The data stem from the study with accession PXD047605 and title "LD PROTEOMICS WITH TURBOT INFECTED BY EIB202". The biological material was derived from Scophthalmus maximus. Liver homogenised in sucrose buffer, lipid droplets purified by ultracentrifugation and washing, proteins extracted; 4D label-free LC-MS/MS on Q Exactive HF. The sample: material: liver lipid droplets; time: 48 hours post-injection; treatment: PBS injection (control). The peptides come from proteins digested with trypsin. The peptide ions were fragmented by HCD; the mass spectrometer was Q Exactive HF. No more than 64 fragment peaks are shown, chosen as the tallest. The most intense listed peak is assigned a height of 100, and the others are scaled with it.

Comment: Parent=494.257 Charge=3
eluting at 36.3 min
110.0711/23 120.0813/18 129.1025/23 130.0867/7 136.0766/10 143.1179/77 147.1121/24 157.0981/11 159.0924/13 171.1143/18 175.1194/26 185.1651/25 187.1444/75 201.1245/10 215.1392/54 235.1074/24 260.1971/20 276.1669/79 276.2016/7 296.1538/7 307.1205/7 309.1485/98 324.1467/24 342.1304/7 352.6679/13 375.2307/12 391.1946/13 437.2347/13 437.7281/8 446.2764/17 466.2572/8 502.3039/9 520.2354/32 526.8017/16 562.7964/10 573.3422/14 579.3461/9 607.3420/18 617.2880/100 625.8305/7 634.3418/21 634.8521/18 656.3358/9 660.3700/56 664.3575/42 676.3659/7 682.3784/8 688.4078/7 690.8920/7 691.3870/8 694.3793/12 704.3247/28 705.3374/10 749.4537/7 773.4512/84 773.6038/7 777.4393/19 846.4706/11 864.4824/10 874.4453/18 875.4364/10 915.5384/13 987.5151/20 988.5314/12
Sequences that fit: {"AVWHLGISPEDTR": "99%"}
PTMs: none; Formula: C66H101N19O20; Theoretical neutral mass: 1479.7470 Da; Measured neutral mass: 1479.749 Da
Matched peaks: 617.2880 y5, 309.1485 y5^2, 276.1669 y2, 143.1179 a2, 664.3575 b6, 520.2354 y4, 704.3247 y6, 175.1194 y1, 324.1467 int. WH, 110.0711 immonium H, 987.5151 y9, 777.4393 b7, 171.1143 b2, 607.3420 b5, 391.1946 y3, 159.0924 immonium W, 352.6679 y6^2, 846.4706 b8-H2O, 562.7964 y10^2, 864.4824 b8, 201.1245 int. IS, 579.3461 a5, 296.1538 int. WH-CO, 342.1304 int. PED